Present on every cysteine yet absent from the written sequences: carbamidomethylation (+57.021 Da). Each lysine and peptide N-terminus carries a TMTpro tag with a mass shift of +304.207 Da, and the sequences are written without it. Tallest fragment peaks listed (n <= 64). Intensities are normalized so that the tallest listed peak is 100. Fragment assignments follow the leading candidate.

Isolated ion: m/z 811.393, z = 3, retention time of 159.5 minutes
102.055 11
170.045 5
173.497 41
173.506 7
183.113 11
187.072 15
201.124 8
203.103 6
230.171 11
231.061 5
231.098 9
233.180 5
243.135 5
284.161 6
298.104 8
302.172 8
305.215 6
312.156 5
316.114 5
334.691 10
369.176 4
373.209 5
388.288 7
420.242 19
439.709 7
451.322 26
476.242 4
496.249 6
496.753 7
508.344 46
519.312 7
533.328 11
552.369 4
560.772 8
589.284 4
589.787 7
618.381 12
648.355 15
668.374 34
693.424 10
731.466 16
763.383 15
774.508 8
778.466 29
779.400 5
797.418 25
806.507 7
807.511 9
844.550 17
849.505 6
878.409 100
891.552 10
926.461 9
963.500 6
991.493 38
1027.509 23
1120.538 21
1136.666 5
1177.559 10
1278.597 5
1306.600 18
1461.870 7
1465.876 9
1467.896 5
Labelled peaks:
451.322	y1
508.344	y2
668.374	y3
334.691	y3^2
797.418	y4
926.461	y5
1027.509	y6
420.242	b1
533.328	b2
648.355	b3
763.383	b4
878.409	b5
991.493	b6
1120.538	b7
1177.559	b8
1306.600	b9
779.400	y4-H2O
963.500	a6
183.113	int VT-H2O
187.072	int EG
201.124	int VT
203.103	int TE-CO
231.061	int DD
231.098	int TE
243.135	int LE
298.104	int EGE-H2O
316.114	int EGE
102.055	E immonium
305.215	intact tag
Interpretation: DIDDDLEGEVTEECGK (confidence 99%)
Molecular formula: C88[13C]14H164N20[15N]4O41S
Calculated mass: 2431.1558 Da
Intensity explained: 62%
Bond coverage: 15 of 15
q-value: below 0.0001
Protein: Poly(U)-binding-splicing factor PUF60 (Puf60, Q3UEB3)
Location: 479-494
Species: Mus musculus

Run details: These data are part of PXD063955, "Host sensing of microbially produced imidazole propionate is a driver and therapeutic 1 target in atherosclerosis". The sample under study is from Mus musculus. Proteolysis was carried out with trypsin. Setup: Orbitrap Fusion, HCD.